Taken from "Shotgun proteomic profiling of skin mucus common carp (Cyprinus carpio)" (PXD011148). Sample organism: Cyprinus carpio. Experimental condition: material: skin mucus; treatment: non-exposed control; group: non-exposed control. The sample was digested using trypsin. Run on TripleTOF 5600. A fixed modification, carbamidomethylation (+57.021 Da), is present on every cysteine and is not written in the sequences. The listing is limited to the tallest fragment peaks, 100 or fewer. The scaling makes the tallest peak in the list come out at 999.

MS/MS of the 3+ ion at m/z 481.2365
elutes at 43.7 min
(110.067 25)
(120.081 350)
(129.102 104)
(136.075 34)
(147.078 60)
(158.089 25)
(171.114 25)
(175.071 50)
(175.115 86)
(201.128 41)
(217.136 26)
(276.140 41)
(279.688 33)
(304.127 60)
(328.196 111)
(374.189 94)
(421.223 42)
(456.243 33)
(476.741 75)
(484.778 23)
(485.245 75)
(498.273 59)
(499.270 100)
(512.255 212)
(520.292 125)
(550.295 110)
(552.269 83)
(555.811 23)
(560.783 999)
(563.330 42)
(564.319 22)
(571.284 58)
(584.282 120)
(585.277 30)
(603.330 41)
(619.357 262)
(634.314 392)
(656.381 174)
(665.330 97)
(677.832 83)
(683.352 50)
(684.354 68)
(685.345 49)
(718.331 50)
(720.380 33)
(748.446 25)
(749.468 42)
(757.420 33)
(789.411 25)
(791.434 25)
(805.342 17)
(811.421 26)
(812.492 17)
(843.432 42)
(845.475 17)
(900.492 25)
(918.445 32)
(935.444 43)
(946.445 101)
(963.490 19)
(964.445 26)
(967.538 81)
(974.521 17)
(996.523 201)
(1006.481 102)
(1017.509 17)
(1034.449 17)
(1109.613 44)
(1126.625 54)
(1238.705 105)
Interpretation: SSFPAMRDFVER (confidence 99%)
PTMs: none; Formula: C63H96N18O19S; Mass error: +3.9 ppm; Explained intensity: 50%; Cleavages seen: 8 of 11; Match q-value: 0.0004; Order not fixed by the main ion series: M6-R7, F9-E11
Annotation:
120.08,imm. F
147.08,a2
175.07,b2
175.12,y1
304.13,b3-H2O
374.19,y9³⁺
476.74,y7²⁺
512.26,y8²⁺
550.30,y4
552.27,y9-NH3²⁺
560.78,y9²⁺
634.31,y10²⁺
665.33,y5
677.83,y11²⁺
718.33,int(PAMRDF)
935.44,y7-NH3
1006.48,y8-NH3